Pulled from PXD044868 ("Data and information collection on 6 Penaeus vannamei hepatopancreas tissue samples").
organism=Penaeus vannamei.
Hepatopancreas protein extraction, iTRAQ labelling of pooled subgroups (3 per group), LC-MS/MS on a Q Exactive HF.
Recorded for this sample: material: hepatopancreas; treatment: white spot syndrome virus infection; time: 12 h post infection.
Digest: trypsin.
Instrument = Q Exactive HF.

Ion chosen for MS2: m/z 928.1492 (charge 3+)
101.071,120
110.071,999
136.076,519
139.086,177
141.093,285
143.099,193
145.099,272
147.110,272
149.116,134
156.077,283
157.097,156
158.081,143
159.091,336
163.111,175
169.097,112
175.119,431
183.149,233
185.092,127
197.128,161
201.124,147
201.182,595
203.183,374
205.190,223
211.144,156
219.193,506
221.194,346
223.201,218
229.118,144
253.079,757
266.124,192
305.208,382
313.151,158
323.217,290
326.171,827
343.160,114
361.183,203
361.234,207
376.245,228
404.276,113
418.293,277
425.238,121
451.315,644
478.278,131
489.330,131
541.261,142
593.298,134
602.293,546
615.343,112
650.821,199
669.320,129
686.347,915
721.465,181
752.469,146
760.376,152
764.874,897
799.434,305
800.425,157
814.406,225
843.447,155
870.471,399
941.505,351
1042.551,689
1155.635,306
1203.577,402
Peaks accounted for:
110.071 immonium H
686.347 y6
764.874 b14++
326.171 int(DPL)
1042.551 y10
602.293 b11++
175.119 y1
1203.577 b11
870.471 y8
941.505 y9
1155.635 y11
799.434 y7
183.149 int(PL-CO)
814.406 b15++
361.183 y3
650.821 b12++
266.124 b2
197.128 int(PV)
211.144 int(PL)
843.447 b7
201.124 int(LD-CO)
229.118 int(LD)
478.278 b4
669.320 y6-NH3
425.238 int(PLDV)
101.071 immonium Q
615.343 b5
Sequence: HQVLHLDSTGDPLDVITAAIPVEGER 0.99
Modifications: none
Formula: C121H196N34O41
Monoisotopic mass: 2781.4297 Da
Matched intensity: 50%
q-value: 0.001
Measured neutral mass: 2781.426 Da